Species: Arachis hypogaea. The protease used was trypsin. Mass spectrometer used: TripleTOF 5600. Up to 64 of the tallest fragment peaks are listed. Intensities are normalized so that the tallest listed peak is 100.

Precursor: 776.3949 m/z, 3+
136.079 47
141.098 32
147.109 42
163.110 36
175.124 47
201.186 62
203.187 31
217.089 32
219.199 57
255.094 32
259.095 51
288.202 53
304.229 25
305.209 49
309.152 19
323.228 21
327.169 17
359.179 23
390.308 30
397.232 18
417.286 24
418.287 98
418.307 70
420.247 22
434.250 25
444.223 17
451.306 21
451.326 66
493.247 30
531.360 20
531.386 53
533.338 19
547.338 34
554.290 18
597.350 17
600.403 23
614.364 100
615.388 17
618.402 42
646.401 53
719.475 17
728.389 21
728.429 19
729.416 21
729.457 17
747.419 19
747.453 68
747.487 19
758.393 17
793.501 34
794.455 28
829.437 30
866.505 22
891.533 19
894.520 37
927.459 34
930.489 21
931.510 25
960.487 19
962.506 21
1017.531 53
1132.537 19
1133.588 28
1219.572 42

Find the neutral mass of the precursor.
It is 2326.163 Da, since (m/z − 1.00728) × 3 gives that value.

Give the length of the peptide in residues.
It has 18 residues.

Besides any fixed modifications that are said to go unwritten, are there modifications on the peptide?
Yes: an iTRAQ 8-plex tag on the N-terminus.

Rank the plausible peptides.
[iTRAQ8plex]-LLSEFSQSNSTTNPTQLR - 0.99

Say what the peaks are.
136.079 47 ?
141.098 32 ?
147.109 42 ?
163.110 36 ?
175.124 47 ?
201.186 62 ?
203.187 31 ?
217.089 32 ?
219.199 57 ?
255.094 32 ?
259.095 51 ?
288.202 53 y2
304.229 25 ?
305.209 49 whole tag
309.152 19 ?
323.228 21 ?
327.169 17 ?
359.179 23 ?
390.308 30 a1
397.232 18 ?
417.286 24 ?
418.287 98 ?
418.307 70 ?
420.247 22 ?
434.250 25 ?
444.223 17 ?
451.306 21 ?
451.326 66 ?
493.247 30 ?
531.360 20 ?
531.386 53 b2
533.338 19 ?
547.338 34 ?
554.290 18 ?
597.350 17 ?
600.403 23 b3-H2O
614.364 100 y5
615.388 17 ?
618.402 42 b3
646.401 53 ?
719.475 17 ?
728.389 21 ?
728.429 19 ?
729.416 21 ?
729.457 17 b4-H2O
747.419 19 ?
747.453 68 b4
747.487 19 ?
758.393 17 ?
793.501 34 ?
794.455 28 ?
829.437 30 y7
866.505 22 ?
891.533 19 ?
894.520 37 b5
927.459 34 ?
930.489 21 y8
931.510 25 ?
960.487 19 ?
962.506 21 ?
1017.531 53 y9
1132.537 19 ?
1133.588 28 ?
1219.572 42 ?

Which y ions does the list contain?
y2, y5, y7, y8 and y9.